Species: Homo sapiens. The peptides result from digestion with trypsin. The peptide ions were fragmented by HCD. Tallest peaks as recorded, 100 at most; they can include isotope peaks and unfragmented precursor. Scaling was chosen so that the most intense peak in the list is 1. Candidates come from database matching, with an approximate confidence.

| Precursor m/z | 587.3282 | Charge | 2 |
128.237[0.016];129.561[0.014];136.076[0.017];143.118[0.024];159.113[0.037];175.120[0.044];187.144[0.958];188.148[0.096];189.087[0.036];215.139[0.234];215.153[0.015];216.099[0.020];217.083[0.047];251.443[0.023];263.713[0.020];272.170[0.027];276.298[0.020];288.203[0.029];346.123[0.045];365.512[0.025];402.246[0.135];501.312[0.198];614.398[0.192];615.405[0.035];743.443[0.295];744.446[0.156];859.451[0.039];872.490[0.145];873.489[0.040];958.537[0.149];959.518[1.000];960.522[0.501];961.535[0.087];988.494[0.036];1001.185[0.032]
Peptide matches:
1. TLSQ[Deamidated]ELVNLR	0.99
Molecular formula: C50H88N14O18 | Theoretical neutral mass: 1172.6401 Da | Bond coverage: 8 of 9 | From protein: Microtubule-associated tumor suppressor 1 (MTUS1, Q9ULD2) | Residues: 956-965 | Species: Homo sapiens
Ions assigned:
| m/z | ion |
|---|---|
| 175.120 | y(1) |
| 187.144 | a(2) |
| 188.148 | a(2) iso1 |
| 189.087 | SQ[Deamidated]-CO internal |
| 215.139 | b(2) |
| 217.083 | SQ[Deamidated] internal |
| 288.203 | y(2) |
| 346.123 | SQ[Deamidated]E internal |
| 402.246 | y(3) |
| 501.312 | y(4) |
| 614.398 | y(5) |
| 615.405 | y(5) iso1 |
| 743.443 | y(6) |
| 744.446 | y(6) iso1 |
| 872.490 | y(7) |
| 873.489 | y(7) iso1 |
| 959.518 | y(8) |
| 960.522 | y(8) iso1 |